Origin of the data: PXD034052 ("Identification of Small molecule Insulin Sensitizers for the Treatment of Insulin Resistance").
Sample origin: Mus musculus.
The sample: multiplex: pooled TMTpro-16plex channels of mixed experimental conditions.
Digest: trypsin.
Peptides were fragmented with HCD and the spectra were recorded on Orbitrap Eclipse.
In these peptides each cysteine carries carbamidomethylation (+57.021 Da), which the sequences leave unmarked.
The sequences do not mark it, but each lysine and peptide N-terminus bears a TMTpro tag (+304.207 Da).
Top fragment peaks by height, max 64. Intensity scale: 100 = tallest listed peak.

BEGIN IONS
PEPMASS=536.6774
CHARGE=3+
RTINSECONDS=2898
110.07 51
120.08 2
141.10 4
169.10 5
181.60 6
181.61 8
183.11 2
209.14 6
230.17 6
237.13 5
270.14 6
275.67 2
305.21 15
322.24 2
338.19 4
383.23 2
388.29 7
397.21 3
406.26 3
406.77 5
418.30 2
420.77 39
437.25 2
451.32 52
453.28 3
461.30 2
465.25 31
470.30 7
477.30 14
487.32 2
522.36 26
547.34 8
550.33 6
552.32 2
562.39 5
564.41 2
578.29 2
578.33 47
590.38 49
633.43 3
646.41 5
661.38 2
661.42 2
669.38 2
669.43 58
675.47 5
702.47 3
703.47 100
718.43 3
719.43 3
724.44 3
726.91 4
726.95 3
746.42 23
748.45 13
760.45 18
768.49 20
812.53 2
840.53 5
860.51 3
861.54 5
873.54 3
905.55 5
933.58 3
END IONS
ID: TALLHVFAK [99%]
Calculated monoisotopic mass: 1607.0056 Da | Precursor error: +3.0 ppm | Cleavages seen: 8 of 8 | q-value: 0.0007 | Taxon: Mus musculus | Stretches of unproven order: none
Peak identities: 451.32: y1, 522.36: y2, 669.43: y3, 768.49: y4, 905.55: y5, 453.28: y5++, 406.26: b1, 477.30: b2, 590.38: b3, 703.47: b4, 840.53: b5, 420.77: b5++, 470.30: b6++, 562.39: a3, 675.47: a4, 812.53: a5, 209.14: HV-CO internal, 237.13: HV internal, 110.07: Imm-H, 120.08: Imm-F, 305.21: cleaved tag